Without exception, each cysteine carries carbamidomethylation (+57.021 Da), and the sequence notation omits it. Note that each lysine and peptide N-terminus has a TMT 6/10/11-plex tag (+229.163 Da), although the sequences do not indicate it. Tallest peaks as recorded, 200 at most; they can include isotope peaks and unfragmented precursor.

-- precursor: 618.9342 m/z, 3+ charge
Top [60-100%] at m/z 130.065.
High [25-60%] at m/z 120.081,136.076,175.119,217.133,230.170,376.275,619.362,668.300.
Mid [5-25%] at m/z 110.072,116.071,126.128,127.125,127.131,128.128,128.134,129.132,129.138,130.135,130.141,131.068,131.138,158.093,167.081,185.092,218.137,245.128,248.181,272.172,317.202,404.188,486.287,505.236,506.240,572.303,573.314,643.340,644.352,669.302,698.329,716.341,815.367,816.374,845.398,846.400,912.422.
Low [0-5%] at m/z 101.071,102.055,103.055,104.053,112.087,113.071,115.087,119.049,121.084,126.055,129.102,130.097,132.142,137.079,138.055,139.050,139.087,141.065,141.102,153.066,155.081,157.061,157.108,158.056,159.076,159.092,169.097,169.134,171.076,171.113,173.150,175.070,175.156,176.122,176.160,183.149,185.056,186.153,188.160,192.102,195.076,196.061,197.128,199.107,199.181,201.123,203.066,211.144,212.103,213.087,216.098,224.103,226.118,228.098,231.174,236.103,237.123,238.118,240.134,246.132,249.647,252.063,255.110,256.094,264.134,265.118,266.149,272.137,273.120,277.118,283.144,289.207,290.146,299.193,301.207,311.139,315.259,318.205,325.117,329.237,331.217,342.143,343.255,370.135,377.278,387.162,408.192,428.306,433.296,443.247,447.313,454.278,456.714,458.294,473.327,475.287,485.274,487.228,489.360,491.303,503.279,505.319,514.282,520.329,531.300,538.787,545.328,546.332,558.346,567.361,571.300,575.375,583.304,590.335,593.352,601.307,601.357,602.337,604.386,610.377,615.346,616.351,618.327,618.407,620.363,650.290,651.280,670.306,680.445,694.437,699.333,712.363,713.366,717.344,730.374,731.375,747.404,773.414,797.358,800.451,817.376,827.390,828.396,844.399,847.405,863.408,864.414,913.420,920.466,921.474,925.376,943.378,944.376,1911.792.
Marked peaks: 112.09 imm. R-NH3, 120.08 imm. F, 121.08 imm. F iso1, 126.13 reporter ion, 127.13 reporter ion, 127.13 reporter ion, 128.13 reporter ion, 128.13 reporter ion, 129.13 reporter ion, 129.14 reporter ion, 130.14 reporter ion, 130.14 reporter ion, 131.14 reporter ion, 132.14 reporter ion iso1, 136.08 imm. Y, 137.08 imm. Y iso1, 141.07 AS-H2O internal, 157.11 y1-H2O, 158.09 y1-NH3, 159.08 AS internal, 159.09 imm. W, 175.07 SD-CO internal, 175.12 y1, 176.12 y1 iso1, 185.06 SD-H2O internal, 185.09 DP-CO internal, 203.07 SD internal, 213.09 DP internal, 216.10 TN internal, 217.13 PF-CO internal, 218.14 PF-CO internal iso1, 230.17 tag ion, 231.17 tag ion iso1, 237.12 YT-CO internal, 245.13 PF internal, 246.13 PF internal iso1, 265.12 YT internal, 272.14 y2-H2O, 273.12 y2-NH3, 283.14 FY-CO internal, 289.21 a1, 290.15 y2, 311.14 FY internal, 317.20 b1, 318.21 b1 iso1, 387.16 y3-NH3, 404.19 y3, 408.19 y6^2, 456.71 y7^2, 475.29 a2, 485.27 b2-H2O, 487.23 y4-H2O, 503.28 b2, 505.24 y4, 506.24 y4 iso1, 572.30 b3-H3PO4, 573.31 b3-H3PO4 iso1, 643.34 b4-H3PO4, 644.35 b4-H3PO4 iso1, 650.29 y5-H2O, 668.30 y5, 669.30 y5 iso1, 670.31 y5 iso2, 730.37 b5-H3PO4, 731.38 b5-H3PO4 iso1, 797.36 y6-H2O, 815.37 y6, 816.37 y6 iso1, 817.38 y6 iso2, 845.40 b6-H3PO4, 846.40 b6-H3PO4 iso1, 847.41 b6-H3PO4 iso2, 912.42 y7, 913.42 y7 iso1, 943.38 b6, 944.38 b6 iso1
First choice: SWS[Phospho]ASDPFYTNDR 0.80 / SWSAS[Phospho]DPFYTNDR 0.20
From protein: Phospholipid-transporting ATPase IF (ATP11B, Q9Y2G3); Location: 1152-1164; Observed mass: 1853.781 Da

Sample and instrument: The sample is from Homo sapiens. The experiment used Q Exactive as its mass spectrometer.